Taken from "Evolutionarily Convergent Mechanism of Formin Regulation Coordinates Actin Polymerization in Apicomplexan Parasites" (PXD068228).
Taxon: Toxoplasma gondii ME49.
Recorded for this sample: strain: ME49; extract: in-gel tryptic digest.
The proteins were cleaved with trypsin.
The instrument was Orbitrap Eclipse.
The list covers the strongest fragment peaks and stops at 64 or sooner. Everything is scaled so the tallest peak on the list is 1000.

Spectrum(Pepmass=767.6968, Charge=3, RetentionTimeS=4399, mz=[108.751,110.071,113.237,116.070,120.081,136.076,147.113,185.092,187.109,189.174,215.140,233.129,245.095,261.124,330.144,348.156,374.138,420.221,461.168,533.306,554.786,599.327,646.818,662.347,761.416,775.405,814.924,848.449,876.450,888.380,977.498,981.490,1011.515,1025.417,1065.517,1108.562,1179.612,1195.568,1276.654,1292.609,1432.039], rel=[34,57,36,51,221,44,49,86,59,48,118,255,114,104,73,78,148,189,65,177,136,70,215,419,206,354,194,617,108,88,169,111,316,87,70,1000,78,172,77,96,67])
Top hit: ASFPM(ox)ESTTGPAPYSVELSTGR
Probability correct: 0.90
Mods: oxidation on M5
Calculated mass: 2300.0631 Da
Mass error: +2.4 ppm
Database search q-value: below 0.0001
Protein match: Rhoptry metalloprotease toxolysin TLN1 (TLN1, S8G9G0)
Taxon: Toxoplasma gondii
Fragment matches: 1108.562 y10 | 848.449 y8 | 662.347 y6 | 1011.515 y9 | 233.129 internal PY-CO | 120.081 F immonium | 761.416 y7 | 420.221 y4 | 533.306 y5 | 374.138 internal PM(ox)E | 554.786 y10 2+ | 245.095 internal PM(ox) | 261.124 internal PY | 1025.417 b10 | 1179.612 y11 | 348.156 internal PYS | 1276.654 y12 | 330.144 internal PYS-H2O | 461.168 internal PM(ox)ES | 187.109 internal SV | 136.076 Y immonium
Further peaks fit a co-eluting peptide: ELPSMTTPMALSEK/2 at m/z 767.88, with 147.113 y1 | 775.405 y7 | 876.450 y8 | 977.498 y9 | 1195.568 y11